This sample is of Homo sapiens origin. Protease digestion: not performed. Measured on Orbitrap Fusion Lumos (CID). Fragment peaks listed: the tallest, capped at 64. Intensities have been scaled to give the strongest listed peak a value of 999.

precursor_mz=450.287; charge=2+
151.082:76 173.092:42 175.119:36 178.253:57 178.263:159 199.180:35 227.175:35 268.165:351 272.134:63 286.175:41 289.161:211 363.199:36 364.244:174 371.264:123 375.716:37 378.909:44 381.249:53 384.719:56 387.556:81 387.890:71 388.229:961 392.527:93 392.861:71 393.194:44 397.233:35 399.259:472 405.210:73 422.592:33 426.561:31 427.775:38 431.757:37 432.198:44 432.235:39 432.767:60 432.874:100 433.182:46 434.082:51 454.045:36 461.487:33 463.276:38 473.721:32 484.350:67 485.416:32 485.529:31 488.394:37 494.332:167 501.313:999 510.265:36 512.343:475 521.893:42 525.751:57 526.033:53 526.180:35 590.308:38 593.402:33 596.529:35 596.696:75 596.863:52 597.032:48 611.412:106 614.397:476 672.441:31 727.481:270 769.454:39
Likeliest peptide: ATLLIVNR (confidence 0.99)
Elemental formula: C40H74N12O11; Calculated monoisotopic mass: 898.5600 Da; Matched intensity: 70%; Backbone bonds with an ion: 6 of 7; Taxon: Homo sapiens; Observed mass: 898.559 Da
Marked peaks:
- 175.119: y1
- 289.161: y2
- 388.229: y3
- 501.313: y4
- 614.397: y5
- 727.481: y6
- 364.244: y6^2
- 173.092: b2
- 286.175: b3
- 399.259: b4
- 512.343: b5
- 611.412: b6
- 272.134: y2-17
- 268.165: b3-18
- 381.249: b4-18
- 494.332: b5-18
- 593.402: b6-18
- 371.264: a4
- 484.350: a5
- 199.180: LL-28 internal
- 227.175: LL internal